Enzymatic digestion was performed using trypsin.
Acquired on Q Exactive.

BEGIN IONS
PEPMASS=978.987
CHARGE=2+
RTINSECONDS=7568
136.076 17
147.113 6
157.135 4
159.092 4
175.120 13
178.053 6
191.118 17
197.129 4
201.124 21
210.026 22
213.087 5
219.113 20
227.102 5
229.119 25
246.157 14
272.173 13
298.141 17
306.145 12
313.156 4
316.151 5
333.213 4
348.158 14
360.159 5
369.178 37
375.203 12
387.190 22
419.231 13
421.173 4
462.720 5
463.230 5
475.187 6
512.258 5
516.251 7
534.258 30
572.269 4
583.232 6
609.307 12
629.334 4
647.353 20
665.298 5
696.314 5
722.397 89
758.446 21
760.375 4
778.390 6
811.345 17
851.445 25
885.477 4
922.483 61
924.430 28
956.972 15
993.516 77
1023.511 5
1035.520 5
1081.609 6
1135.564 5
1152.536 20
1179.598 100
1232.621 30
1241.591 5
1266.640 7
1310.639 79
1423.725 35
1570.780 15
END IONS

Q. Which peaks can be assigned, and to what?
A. W immonium = 159.092, y1 = 175.120, internal-AF-CO = 191.118, a2 = 201.124, internal-AF = 219.113, internal-EP = 227.102, b2 = 229.119, y2 = 246.157, b3-H2O = 298.141, internal-SAF = 306.145, b3 = 316.151, b4-H2O = 369.178, y3 = 375.203, b4 = 387.190, internal-ISAF = 419.231, b5-H2O = 516.251, b5 = 534.258, b6-H2O = 629.334, b6 = 647.353, y6 = 722.397, b7-H2O = 760.375, b7 = 778.390, y7 = 851.445, y8 = 922.483, y9 = 993.516, b9 = 1035.520, y10 = 1179.598, y11 = 1310.639, y12 = 1423.725, y13 = 1570.780

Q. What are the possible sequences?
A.
  DISAFLMWAAEPHLEAR - firm

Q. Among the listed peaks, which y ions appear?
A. y1, y2, y3, y6, y7, y8, y9, y10, y11, y12 and y13.

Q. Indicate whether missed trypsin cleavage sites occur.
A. No.

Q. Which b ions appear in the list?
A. b2, b3, b4, b5, b6, b7 and b9.